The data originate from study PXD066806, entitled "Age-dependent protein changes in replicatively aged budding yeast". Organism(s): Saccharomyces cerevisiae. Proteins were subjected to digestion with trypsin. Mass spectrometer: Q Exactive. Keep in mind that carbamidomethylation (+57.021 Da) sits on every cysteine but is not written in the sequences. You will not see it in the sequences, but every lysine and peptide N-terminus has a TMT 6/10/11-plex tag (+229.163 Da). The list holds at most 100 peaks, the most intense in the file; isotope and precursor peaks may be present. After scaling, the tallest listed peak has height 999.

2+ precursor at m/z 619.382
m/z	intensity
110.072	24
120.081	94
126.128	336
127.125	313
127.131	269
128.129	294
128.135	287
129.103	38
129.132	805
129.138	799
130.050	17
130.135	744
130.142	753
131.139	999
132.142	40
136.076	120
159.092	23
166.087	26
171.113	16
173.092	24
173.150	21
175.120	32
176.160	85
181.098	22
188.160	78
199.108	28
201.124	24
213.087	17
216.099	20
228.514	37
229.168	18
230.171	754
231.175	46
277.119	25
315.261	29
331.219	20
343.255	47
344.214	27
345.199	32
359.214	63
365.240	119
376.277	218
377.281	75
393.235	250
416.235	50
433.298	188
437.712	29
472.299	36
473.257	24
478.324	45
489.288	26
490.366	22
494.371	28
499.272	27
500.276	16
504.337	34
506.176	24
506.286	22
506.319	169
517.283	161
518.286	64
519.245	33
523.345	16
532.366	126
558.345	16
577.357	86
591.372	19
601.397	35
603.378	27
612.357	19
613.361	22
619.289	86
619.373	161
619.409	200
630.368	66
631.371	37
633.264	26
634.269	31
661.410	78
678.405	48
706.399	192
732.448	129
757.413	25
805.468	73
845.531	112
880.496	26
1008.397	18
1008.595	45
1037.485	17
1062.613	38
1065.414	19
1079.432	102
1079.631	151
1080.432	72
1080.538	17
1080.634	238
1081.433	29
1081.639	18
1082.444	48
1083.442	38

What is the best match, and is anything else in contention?
YLAEVGK
Chance of being right: 0.99

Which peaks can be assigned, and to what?
mz,ion
376.277,y1
433.298,y2
532.366,y3
661.410,y4
732.448,y5
845.531,y6
393.235,b1
506.319,b2
577.357,b3
706.399,b4
805.468,b5
365.240,a1
478.324,a2
678.405,a4
136.076,imm(Y)
230.171,intact tag
126.128,reporter
127.125,reporter
127.131,reporter
128.129,reporter
128.135,reporter
129.132,reporter
129.138,reporter
130.135,reporter
130.142,reporter
131.139,reporter
132.142,reporter M+1
231.175,intact tag M+1
377.281,y1 M+1

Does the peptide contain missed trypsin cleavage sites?
No missed cleavages.